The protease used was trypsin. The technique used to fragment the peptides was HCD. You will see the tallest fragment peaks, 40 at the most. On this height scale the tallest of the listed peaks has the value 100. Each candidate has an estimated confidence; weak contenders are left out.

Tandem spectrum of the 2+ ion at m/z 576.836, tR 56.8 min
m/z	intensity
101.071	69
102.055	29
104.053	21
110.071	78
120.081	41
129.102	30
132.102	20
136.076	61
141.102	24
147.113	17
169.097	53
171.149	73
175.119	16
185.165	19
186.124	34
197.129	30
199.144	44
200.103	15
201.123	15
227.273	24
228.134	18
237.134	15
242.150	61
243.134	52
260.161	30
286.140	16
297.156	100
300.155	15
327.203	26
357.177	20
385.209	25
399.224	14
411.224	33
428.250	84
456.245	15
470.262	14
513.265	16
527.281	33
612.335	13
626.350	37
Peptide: VVADIAGVPAQI
Estimated confidence: very high, 99%
Monoisotopic mass: 1151.6550 Da | Intensity explained: 53% | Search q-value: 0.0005 | Precursor neutral mass: 1151.657 Da | Residues the ladder does not order: A3-D4, I5-G7, P9-A10
Fragment matches:
101.071	69	imm(Q)
102.055	29	unknown
104.053	21	unknown
110.071	78	unknown
120.081	41	unknown
129.102	30	unknown
132.102	20	y1
136.076	61	unknown
141.102	24	unknown
147.113	17	unknown
169.097	53	unknown
171.149	73	a2
175.119	16	unknown
185.165	19	unknown
186.124	34	unknown
197.129	30	unknown
199.144	44	b2
200.103	15	unknown
201.123	15	unknown
227.273	24	unknown
228.134	18	int. AGV
237.134	15	unknown
242.150	61	y2-H2O
243.134	52	y2-NH3
260.161	30	y2
286.140	16	int. VAD
297.156	100	int. PAQ
300.155	15	int. ADI
327.203	26	unknown
357.177	20	int. DIAG
385.209	25	b4
399.224	14	int. VADI
411.224	33	y4-NH3
428.250	84	y4
456.245	15	unknown
470.262	14	unknown
513.265	16	unknown
527.281	33	unknown
612.335	13	unknown
626.350	37	b7